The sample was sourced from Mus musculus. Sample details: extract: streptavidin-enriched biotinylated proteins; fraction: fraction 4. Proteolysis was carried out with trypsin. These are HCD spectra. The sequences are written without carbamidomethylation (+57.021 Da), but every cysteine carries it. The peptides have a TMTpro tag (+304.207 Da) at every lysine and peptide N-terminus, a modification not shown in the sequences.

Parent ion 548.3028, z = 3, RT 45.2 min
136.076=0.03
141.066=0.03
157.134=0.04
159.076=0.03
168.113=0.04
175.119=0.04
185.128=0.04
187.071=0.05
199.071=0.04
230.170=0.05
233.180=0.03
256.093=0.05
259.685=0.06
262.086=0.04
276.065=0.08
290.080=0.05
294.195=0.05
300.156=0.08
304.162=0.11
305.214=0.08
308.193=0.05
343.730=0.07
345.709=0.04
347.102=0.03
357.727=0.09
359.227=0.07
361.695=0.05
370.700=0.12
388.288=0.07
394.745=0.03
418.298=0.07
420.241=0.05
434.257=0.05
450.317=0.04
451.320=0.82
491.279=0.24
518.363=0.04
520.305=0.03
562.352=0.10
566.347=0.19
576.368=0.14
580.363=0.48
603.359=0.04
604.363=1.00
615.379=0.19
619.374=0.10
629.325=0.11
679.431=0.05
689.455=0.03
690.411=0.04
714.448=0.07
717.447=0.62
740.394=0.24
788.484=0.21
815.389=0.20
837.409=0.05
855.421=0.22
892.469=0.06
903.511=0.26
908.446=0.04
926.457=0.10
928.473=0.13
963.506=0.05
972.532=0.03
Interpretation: EGILADCEK
Match confidence: high
Also possible: -
Mods: only the fixed ones | Molecular formula: C58[13C]14H121N13[15N]4O23S | Calculated monoisotopic mass: 1641.8893 Da | Precursor mass error: -1.7 ppm | Share of listed intensity explained: 68% | Organism: Mus musculus | Neutral mass: 1641.887 Da | Stretches of unproven order: none
Peak labels: 451.320 y1, 580.363 y2, 740.394 y3, 370.700 y3++, 855.421 y4, 926.457 y5, 434.257 b1, 491.279 b2, 604.363 b3, 717.447 b4, 788.484 b5, 903.511 b6, 562.352 y2-H2O, 361.695 y3-H2O++, 837.409 y4-H2O, 908.446 y5-H2O, 576.368 a3, 689.455 a4, 157.134 internal-LA-CO, 159.076 internal-AD-CO, 185.128 internal-LA, 187.071 internal-AD, 262.086 internal-CE-CO, 276.065 internal-DC, 290.080 internal-CE, 300.156 internal-LAD, 347.102 internal-ADC, 305.214 whole tag